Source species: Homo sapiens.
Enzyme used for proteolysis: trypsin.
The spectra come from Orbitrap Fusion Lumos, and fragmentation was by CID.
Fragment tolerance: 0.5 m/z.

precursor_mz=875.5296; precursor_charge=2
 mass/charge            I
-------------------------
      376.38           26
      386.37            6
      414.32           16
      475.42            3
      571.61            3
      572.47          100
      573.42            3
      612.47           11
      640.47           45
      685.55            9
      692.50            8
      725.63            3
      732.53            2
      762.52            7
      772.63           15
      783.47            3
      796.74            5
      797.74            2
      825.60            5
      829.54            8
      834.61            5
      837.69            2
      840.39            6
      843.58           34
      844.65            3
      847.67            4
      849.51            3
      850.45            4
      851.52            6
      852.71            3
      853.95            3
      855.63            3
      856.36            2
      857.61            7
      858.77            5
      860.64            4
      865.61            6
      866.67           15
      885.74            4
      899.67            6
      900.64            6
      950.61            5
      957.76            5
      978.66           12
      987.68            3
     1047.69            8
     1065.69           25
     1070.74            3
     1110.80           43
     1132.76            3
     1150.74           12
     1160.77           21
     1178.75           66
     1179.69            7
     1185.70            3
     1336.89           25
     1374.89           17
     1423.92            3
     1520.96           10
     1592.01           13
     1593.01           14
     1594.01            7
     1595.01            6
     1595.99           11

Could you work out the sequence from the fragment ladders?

In neutral form, the 2+ precursor at m/z 875.5296 has a mass of 1749.045 Da.

y ions: C-terminus first, starting mass water plus a proton (19.018):
y1 376.38: +357.36 = K(+229.16)
y2 475.42: +99.04 = V
y3 572.47: +97.05 = P
y4 685.55: +113.08 = L/I
y5 772.63: +87.08 = S
y6 885.74: +113.11 = L/I
y8 1110.80: +225.06 = tentatively P + Q, order unknown
y10 1336.89: +226.09 = tentatively E + P, or L/I + L/I, order unknown
y11 1423.92: +87.03 = S
The last y ion falls 326.13 short of MH+, which corresponds to P with the terminal +229.16

Take a proton (1.007) as the start and read the b series from the N-terminus:
b2 414.32: +413.31 = tentatively A + L/I, or P + S, after taking off the terminal +229.16, order unknown
b4 640.47: +226.15 = tentatively E + P, or L/I + L/I, order unknown
b6 865.61: +225.14 = tentatively P + Q, order unknown
b7 978.66: +113.05 = L/I
b8 1065.69: +87.03 = S
b9 1178.75: +113.06 = L/I
b11 1374.89: +196.14 = tentatively P + V, order unknown
The whole peptide (MH+ - H2O) lies 357.15 above the last b ion, matching K(+229.16)

So far the sequence reads [TMT6plex]-PS{226.15}{225.14}LSLPVK[TMT6plex], with masses in place of the unread parts. Each L may be isoleucine.

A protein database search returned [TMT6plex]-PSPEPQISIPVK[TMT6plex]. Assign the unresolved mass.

226.15 Da is PE, whose residues add up to 226.095.
225.14 Da is PQ, whose residues add up to 225.111.
Whole peptide: calculated 1749.044 Da, measured 1749.045.

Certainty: 99%
Peak annotations: 376.38 y1; 475.42 y2; 572.47 y3; 685.55 y4; 772.63 y5; 885.74 y6; 1110.80 y8; 1336.89 y10; 1423.92 y11; 414.32 b2; 640.47 b4; 865.61 b6; 978.66 b7; 1065.69 b8; 1178.75 b9; 1374.89 b11; 847.67 b6-H2O; 1047.69 b8-H2O; 1160.77 b9-H2O; 386.37 a2; 612.47 a4; 950.61 a7; 1150.74 a9; 866.67 parent-H2O²⁺; 573.42 y3 iso1; 1179.69 b9 iso1